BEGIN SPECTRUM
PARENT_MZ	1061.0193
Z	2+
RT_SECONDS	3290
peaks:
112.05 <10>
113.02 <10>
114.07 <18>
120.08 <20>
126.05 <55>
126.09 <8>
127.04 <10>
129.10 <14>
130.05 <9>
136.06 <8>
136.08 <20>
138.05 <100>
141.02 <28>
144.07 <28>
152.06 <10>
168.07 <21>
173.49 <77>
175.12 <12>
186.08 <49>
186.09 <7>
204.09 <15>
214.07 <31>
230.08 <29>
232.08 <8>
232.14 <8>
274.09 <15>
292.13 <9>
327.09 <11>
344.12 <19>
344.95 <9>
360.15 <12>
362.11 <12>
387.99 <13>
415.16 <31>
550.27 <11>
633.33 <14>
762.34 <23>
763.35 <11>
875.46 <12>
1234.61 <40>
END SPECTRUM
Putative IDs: {"DNNAIVTLGYALNPDGTMNK": 0.90}
Modifications: none
Formula: C90H145N25O32S
Error: +1.5 ppm
Intensity explained: 19%
Cleavages seen: 5 of 19
Measured neutral mass: 2120.024 Da
Stretches of unproven order: D1-N2, I5-N13, P14-D15, G16-K20
Fragment assignments:
ion	m/z
y(1)-H2O	129.10
immonium Y	136.08
b(2)	230.08
b(3)-NH3	327.09
b(3)	344.12
b(4)	415.16
y(5)	550.27
y(7)	762.34

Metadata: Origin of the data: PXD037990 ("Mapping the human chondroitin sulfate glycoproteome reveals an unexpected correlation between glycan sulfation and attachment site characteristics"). Sample conditions: organism: Homo sapiens; material: urine; clinical group: healthy; extract: strong anion exchange enriched chondroitin sulfate glycopeptides. Digested with trypsin. Instrument: Orbitrap Fusion, HCD.